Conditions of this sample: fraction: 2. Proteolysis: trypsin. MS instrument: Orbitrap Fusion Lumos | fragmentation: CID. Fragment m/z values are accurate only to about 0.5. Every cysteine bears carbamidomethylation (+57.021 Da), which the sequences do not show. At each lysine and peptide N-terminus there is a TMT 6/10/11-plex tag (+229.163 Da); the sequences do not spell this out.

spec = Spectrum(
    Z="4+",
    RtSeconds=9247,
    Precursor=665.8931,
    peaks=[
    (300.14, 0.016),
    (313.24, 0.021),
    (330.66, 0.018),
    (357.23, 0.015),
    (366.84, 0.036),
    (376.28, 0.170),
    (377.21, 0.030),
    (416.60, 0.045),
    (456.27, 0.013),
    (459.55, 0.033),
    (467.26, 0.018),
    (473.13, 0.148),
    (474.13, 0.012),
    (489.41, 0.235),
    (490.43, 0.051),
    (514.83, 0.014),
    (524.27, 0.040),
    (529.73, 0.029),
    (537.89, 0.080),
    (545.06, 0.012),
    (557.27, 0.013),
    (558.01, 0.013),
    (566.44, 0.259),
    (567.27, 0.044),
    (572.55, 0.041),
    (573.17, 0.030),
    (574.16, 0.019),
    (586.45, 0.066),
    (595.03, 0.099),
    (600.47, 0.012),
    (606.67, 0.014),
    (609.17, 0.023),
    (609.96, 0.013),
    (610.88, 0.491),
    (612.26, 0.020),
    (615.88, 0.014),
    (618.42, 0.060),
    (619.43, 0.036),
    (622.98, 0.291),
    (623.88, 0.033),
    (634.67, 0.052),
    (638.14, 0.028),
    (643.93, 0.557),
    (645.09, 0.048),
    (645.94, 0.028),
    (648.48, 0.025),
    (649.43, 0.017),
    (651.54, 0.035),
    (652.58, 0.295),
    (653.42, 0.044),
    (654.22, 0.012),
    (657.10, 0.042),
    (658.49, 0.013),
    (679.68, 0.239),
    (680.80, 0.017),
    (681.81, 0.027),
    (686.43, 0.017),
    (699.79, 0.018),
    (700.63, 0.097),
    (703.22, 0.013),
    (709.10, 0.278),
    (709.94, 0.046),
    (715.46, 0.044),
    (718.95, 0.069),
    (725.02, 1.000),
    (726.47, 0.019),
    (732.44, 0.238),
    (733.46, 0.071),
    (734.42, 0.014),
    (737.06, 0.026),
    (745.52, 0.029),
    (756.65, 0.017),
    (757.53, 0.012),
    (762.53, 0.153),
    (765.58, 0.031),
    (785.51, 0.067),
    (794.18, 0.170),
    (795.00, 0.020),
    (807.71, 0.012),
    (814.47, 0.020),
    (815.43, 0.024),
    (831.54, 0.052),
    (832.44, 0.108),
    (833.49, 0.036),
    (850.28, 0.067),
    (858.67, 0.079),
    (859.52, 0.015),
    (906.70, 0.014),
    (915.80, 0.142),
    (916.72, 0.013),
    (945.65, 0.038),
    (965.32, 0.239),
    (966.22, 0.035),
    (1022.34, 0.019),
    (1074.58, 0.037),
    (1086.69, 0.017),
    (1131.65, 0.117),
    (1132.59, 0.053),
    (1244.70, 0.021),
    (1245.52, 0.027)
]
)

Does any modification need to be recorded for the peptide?
Yes, the peptide carries oxidation on M4.

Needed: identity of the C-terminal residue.
K = lysine.

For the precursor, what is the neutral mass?
Using (m/z − 1.00728) × 4, the mass is 2659.543 Da.

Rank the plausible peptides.
LLGM[Oxidation]GDIEGLIDKVNELK (very strong)

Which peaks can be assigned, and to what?
y1 (376.28); y1 isotope (377.21); y2 (489.41); y2 isotope (490.43); b8++ (537.89); b9++ (566.44); y6++ (595.03); y3 (618.42); b10++ (622.98); y7++ (652.58); b11++ (679.68); y8++ (709.10); y4-NH3 (715.46); y4 (732.44); y4 isotope (733.46); b12++ (737.06); y9++ (765.58); y10++ (794.18); y5 (831.54); b6 (832.44); b6 isotope (833.49); y11++ (858.67); b13++ (915.80); b7 (945.65); b14++ (965.32); b9 (1131.65); b9 isotope (1132.59); b10 (1244.70)

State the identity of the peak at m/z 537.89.
Ion: b8++. m/z: 537.89. Corresponds to the first 8 residues (LLGMGDIE), charge 2+.